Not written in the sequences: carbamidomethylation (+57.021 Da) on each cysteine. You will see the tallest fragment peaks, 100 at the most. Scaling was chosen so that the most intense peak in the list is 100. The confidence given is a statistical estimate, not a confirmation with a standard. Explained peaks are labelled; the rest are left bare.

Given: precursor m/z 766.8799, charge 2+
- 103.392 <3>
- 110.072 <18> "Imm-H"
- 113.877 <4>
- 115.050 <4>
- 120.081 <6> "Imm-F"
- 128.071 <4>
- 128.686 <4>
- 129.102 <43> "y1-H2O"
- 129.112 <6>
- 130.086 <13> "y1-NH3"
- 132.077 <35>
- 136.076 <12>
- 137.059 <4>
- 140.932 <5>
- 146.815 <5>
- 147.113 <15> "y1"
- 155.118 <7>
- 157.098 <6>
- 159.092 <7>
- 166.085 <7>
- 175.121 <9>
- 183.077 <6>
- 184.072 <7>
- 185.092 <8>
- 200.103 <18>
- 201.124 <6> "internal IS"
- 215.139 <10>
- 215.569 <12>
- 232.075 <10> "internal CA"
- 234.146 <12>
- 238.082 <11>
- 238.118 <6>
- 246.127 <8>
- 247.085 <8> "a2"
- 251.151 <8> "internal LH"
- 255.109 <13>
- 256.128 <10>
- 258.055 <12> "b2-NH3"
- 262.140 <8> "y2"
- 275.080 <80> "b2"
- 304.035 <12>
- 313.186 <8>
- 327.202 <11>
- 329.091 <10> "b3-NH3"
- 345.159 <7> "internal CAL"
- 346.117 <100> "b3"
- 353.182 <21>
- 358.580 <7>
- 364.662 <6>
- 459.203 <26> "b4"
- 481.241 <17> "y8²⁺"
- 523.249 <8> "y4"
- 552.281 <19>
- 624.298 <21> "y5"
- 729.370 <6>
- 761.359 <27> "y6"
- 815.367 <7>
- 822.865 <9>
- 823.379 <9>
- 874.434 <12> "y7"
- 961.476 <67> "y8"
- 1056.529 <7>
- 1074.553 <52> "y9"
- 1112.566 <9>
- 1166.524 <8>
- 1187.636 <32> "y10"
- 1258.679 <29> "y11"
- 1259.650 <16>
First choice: NCALISLHTNFDK
ID confidence: secure, 99%
Error: -0.0 ppm
Share of listed intensity explained: 62%
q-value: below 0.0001
Source protein: GTP cyclohydrolase 1 type 2 homolog (HCBAA847_0270, A0AAI8MKS6)
Species: Helicobacter cinaedi
Order not fixed by the main ion series: N1-C2, N10-F11

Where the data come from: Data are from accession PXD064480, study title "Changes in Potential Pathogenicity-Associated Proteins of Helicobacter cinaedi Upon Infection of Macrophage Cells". Taxonomy: Helicobacter cinaedi CCUG 18818 = ATCC BAA-847. Conditions of this sample: strain: ATCC BAA-847. Cleaved with trypsin. The instrument was Q Exactive HF.